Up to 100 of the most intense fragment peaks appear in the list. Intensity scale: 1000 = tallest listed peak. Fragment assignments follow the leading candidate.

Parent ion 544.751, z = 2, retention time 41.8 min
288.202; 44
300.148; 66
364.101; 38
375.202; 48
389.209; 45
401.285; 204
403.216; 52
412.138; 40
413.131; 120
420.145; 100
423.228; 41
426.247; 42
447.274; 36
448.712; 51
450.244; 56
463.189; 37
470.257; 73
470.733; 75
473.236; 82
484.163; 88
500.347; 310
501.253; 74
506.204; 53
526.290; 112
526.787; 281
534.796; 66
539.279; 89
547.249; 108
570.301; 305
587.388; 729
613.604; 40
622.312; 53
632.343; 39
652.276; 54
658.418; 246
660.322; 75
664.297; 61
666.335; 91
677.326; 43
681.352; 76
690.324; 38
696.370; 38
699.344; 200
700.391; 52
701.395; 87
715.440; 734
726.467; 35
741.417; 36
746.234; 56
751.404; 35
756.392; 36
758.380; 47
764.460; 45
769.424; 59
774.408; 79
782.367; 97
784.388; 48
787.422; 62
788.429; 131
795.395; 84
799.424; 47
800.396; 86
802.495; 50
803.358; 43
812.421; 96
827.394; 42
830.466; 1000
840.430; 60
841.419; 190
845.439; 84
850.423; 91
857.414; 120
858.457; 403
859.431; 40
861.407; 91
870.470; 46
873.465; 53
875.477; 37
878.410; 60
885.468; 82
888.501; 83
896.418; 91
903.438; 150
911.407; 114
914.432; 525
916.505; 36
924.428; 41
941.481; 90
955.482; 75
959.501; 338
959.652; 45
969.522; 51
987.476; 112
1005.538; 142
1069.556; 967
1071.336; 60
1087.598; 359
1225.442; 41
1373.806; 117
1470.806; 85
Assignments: 423.228 = y(3), 448.712 = y(8)-H2O(2+), 570.301 = y(4), 699.344 = y(5), 800.396 = y(6), 857.414 = y(7), 896.418 = y(8)-H2O, 914.432 = y(8)
Proposed peptide: SSGGTEFFTR
Match probability: 0.90
Other possibilities: none close
Formula: C47H69N13O17 | Calculated mass: 1087.4934 Da | Cleavages seen: 6 of 9 | Protein: Protein FAM83G (FAM83G, A6ND36) | Protein positions: 236-245 | Species: Homo sapiens

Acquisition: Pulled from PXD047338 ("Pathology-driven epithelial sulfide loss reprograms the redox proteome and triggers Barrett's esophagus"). The sample was obtained from Homo sapiens. Recorded for this sample: material: esophageal biopsy. Protein cleavage by trypsin. For these measurements the instrument was timsTOF Pro 2.